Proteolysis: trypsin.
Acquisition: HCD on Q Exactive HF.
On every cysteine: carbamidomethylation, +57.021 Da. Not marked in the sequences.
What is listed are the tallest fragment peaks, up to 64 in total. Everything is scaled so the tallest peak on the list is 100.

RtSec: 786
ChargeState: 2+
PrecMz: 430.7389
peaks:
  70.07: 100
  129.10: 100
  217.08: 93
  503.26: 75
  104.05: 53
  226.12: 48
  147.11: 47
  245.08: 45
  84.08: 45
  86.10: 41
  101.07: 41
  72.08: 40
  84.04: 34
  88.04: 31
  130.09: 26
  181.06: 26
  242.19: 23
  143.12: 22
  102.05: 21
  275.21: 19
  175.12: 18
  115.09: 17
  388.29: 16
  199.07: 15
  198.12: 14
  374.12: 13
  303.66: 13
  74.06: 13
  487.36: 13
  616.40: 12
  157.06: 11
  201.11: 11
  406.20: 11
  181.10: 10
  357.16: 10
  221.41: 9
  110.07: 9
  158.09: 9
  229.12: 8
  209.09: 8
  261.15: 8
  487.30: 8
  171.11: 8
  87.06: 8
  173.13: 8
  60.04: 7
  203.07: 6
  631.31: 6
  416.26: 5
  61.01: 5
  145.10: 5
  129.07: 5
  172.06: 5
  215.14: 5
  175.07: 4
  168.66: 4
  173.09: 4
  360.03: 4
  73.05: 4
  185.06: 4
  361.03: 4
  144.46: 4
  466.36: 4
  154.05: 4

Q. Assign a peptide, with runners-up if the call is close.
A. DEEVLKK [0.99]

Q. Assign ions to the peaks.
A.
- 72.08: immonium V
- 84.04: immonium E-H2O
- 84.08: immonium K-NH3
- 86.10: immonium L/I
- 88.04: a1+
- 102.05: immonium E
- 129.10: y1-H2O+
- 130.09: y1-NH3+
- 147.11: y1+
- 217.08: a2+
- 245.08: b2+
- 275.21: y2+
- 374.12: b3+
- 388.29: y3+
- 487.36: y4+
- 616.40: y5+

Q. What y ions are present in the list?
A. y1, y2, y3, y4 and y5.